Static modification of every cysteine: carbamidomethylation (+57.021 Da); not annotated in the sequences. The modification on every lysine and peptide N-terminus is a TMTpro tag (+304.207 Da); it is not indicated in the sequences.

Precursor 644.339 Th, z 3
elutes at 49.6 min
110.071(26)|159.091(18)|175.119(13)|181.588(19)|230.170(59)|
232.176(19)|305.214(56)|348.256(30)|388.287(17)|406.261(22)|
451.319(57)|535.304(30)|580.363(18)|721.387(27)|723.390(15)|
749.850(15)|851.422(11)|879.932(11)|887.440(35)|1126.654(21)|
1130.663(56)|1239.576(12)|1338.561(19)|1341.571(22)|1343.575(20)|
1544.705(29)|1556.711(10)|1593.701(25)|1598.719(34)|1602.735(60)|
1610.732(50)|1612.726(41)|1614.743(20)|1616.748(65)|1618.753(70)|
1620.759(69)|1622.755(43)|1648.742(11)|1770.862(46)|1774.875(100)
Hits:
1. TEWSREEEEK - 0.90
Mods: only the fixed ones; Matched intensity: 17%; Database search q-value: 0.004; Order not fixed by the main ion series: S4-E8
Explained peaks: y_1 451.319 | whole tag 305.214 | b_2 535.304 | b_3 721.387 | b_1 406.261 | W immonium 159.091 | y_2 580.363

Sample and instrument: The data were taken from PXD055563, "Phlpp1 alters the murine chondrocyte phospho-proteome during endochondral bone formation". In terms of species, the sample is from Mus musculus. Sample details: material: chondrocytes; extract: total protein (unenriched); fraction: 04. enzyme=trypsin. The instrument was Orbitrap Fusion Lumos.